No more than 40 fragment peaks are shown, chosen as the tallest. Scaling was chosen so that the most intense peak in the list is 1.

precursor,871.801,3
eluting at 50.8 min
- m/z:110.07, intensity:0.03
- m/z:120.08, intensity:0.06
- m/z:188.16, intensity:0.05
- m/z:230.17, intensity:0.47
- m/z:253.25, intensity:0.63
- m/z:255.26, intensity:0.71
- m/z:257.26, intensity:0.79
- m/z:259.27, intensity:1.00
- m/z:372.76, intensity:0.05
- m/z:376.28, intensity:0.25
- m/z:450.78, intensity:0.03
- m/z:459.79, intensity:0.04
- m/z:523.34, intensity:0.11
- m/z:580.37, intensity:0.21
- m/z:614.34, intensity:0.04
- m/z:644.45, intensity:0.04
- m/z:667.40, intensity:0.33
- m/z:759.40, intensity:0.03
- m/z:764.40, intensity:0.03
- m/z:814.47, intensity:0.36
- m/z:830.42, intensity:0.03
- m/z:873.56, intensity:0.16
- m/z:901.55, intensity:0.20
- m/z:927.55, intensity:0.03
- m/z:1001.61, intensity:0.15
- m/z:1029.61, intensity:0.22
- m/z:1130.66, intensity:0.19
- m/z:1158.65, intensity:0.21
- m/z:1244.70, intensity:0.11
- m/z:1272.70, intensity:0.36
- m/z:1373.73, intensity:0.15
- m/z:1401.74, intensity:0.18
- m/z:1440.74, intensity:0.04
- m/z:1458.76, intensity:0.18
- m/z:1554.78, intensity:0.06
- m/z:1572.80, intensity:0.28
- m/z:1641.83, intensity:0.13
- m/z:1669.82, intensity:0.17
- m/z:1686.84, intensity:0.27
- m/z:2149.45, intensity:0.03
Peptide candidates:
#1 (tmt)-GK(tmt)QEQENEGNNIFSGFK(tmt) | 0.99
Modifications: a TMT 6/10/11-plex tag on the N-terminus, a TMT 6/10/11-plex tag on K2 and a TMT 6/10/11-plex tag on K17
Theoretical neutral mass: 2612.3803 Da
Explained intensity: 55%
Bonds covered: 14 of 16
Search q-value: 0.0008
Measured neutral mass: 2612.381 Da
Cleavage: one end was not made by the enzyme
Order not shown by the fragments: G1-K2, Q3-E4
Fragment assignments:
- m/z:110.07, intensity:0.03, assignment:unknown
- m/z:120.08, intensity:0.06, assignment:imm F
- m/z:188.16, intensity:0.05, assignment:unknown
- m/z:230.17, intensity:0.47, assignment:intact tag
- m/z:253.25, intensity:0.63, assignment:unknown
- m/z:255.26, intensity:0.71, assignment:unknown
- m/z:257.26, intensity:0.79, assignment:unknown
- m/z:259.27, intensity:1.00, assignment:unknown
- m/z:372.76, intensity:0.05, assignment:unknown
- m/z:376.28, intensity:0.25, assignment:y1
- m/z:450.78, intensity:0.03, assignment:unknown
- m/z:459.79, intensity:0.04, assignment:unknown
- m/z:523.34, intensity:0.11, assignment:y2
- m/z:580.37, intensity:0.21, assignment:y3
- m/z:614.34, intensity:0.04, assignment:unknown
- m/z:644.45, intensity:0.04, assignment:b2
- m/z:667.40, intensity:0.33, assignment:y4
- m/z:759.40, intensity:0.03, assignment:unknown
- m/z:764.40, intensity:0.03, assignment:unknown
- m/z:814.47, intensity:0.36, assignment:y5
- m/z:830.42, intensity:0.03, assignment:unknown
- m/z:873.56, intensity:0.16, assignment:a4
- m/z:901.55, intensity:0.20, assignment:b4
- m/z:927.55, intensity:0.03, assignment:y6
- m/z:1001.61, intensity:0.15, assignment:a5
- m/z:1029.61, intensity:0.22, assignment:b5
- m/z:1130.66, intensity:0.19, assignment:a6
- m/z:1158.65, intensity:0.21, assignment:b6
- m/z:1244.70, intensity:0.11, assignment:a7
- m/z:1272.70, intensity:0.36, assignment:b7
- m/z:1373.73, intensity:0.15, assignment:unknown
- m/z:1401.74, intensity:0.18, assignment:b8
- m/z:1440.74, intensity:0.04, assignment:b9-H2O
- m/z:1458.76, intensity:0.18, assignment:b9
- m/z:1554.78, intensity:0.06, assignment:b10-H2O
- m/z:1572.80, intensity:0.28, assignment:b10
- m/z:1641.83, intensity:0.13, assignment:unknown
- m/z:1669.82, intensity:0.17, assignment:b11-NH3
- m/z:1686.84, intensity:0.27, assignment:b11
- m/z:2149.45, intensity:0.03, assignment:unknown

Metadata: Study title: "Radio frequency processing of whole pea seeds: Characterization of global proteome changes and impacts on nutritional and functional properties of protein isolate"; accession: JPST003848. The sample originates from Lathyrus oleraceus subsp. oleraceus. Conditions of this sample: material: seed protein isolate. The digestion used trypsin. Instrument: Q Exactive.